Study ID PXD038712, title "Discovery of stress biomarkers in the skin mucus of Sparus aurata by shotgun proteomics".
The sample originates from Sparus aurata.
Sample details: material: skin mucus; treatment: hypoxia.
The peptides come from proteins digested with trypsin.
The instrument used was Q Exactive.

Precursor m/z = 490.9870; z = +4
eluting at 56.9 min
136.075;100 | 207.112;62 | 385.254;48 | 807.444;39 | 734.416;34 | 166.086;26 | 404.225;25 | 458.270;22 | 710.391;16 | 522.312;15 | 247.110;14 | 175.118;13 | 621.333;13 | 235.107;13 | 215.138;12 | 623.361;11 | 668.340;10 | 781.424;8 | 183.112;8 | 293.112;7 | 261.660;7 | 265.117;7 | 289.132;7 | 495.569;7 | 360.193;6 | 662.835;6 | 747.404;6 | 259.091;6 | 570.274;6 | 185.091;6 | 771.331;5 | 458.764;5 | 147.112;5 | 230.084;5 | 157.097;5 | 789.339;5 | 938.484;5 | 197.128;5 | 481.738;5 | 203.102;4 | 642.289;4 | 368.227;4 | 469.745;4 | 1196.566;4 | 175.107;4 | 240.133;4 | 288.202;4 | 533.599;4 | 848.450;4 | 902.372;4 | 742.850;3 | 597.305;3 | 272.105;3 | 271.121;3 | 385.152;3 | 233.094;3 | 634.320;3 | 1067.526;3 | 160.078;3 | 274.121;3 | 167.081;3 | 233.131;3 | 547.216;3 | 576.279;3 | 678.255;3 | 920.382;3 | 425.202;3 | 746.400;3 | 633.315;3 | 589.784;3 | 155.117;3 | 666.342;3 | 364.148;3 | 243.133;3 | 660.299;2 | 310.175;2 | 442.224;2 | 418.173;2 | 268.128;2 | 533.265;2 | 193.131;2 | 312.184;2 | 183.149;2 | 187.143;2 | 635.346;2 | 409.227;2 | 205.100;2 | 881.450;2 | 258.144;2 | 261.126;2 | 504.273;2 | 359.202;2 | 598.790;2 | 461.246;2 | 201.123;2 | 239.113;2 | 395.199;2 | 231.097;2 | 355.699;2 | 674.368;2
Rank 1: AYELC[Carbamidomethyl]KEEMPSTHPIR
Match probability: 0.99
Modified residues: carbamidomethylation on C5
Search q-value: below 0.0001
Source protein: 14-3-3 domain-containing protein (ywhaz, A0A671TNW1)
Position in protein: 153-168
Taxon: Sparus aurata
Order not fixed by the main ion series: A1-Y2
Peak annotations:
| m/z | ion |
|---|---|
| 136.075 | imm(Y) |
| 157.097 | internal PS-CO |
| 167.081 | internal PS-H2O |
| 175.118 | y1 |
| 185.091 | internal PS |
| 193.131 | y3 2+ |
| 207.112 | a2 |
| 215.138 | internal EL-CO |
| 231.097 | internal EE-CO |
| 235.107 | b2 |
| 239.113 | internal TH |
| 240.133 | internal KE-H2O |
| 243.133 | internal EL |
| 258.144 | internal KE |
| 259.091 | internal EE |
| 261.660 | y4 2+ |
| 265.117 | internal YE-CO |
| 274.121 | internal LC[Carbamidomethyl] |
| 288.202 | y2 |
| 289.132 | internal C[Carbamidomethyl]K |
| 293.112 | internal YE |
| 312.184 | y5 2+ |
| 355.699 | y6 2+ |
| 364.148 | b3 |
| 368.227 | y3-NH3 |
| 385.254 | y3 |
| 404.225 | y7 2+ |
| 418.173 | internal C[Carbamidomethyl]KE |
| 442.224 | y11 3+ |
| 469.745 | y8 2+ |
| 495.569 | y12 3+ |
| 522.312 | y4 |
| 533.265 | y13 3+ |
| 533.599 | y13 3+ isotope |
| 547.216 | internal C[Carbamidomethyl]KEE |
| 576.279 | y14 3+ |
| 589.784 | y10-H2O 2+ |
| 598.790 | y10 2+ |
| 623.361 | y5 |
| 662.835 | y11 2+ |
| 710.391 | y6 |
| 742.850 | y12 2+ |
| 807.444 | y7 |
| 938.484 | y8 |
| 1067.526 | y9 |
| 1196.566 | y10 |